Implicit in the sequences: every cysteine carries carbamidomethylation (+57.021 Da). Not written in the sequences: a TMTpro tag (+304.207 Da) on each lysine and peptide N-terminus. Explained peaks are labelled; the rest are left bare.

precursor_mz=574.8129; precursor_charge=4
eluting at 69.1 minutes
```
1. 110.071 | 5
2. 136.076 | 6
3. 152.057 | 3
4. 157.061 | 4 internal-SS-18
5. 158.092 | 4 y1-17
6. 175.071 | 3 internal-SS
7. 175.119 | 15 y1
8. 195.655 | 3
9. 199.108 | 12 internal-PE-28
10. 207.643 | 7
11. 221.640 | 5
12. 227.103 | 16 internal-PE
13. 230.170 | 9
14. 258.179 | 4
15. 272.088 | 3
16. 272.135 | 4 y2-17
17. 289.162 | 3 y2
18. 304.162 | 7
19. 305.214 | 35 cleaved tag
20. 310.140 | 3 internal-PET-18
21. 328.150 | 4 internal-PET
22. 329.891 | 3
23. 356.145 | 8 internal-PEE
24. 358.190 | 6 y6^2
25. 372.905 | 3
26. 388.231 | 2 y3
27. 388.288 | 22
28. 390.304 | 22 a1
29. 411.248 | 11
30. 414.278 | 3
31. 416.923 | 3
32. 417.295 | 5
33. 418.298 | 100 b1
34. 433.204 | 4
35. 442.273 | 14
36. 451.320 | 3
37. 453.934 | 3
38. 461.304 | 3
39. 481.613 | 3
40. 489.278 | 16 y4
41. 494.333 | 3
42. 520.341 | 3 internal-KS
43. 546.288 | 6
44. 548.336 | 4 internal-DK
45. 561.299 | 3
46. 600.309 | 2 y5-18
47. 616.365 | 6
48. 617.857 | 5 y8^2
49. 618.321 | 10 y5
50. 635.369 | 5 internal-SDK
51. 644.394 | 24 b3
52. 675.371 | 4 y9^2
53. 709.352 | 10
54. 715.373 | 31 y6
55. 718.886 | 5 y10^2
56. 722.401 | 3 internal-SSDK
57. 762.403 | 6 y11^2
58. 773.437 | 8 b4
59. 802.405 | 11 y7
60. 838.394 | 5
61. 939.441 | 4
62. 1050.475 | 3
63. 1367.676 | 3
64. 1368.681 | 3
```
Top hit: IPEESSDKSPETVNR (prob. 99%)
Elemental formula: C85[13C]14H164N22[15N]4O35; Monoisotopic mass: 2295.2203 Da; Cleavages seen: 13 of 14; Protein match: Muscular LMNA-interacting protein (MLIP, Q5VWP3); Taxon: Homo sapiens; Observed mass: 2295.222 Da

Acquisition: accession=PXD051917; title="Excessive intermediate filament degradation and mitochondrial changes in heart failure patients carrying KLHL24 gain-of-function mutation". Biological source: Homo sapiens. The digestion used trypsin. Spectra were recorded on Orbitrap Exploris 480 using HCD fragmentation.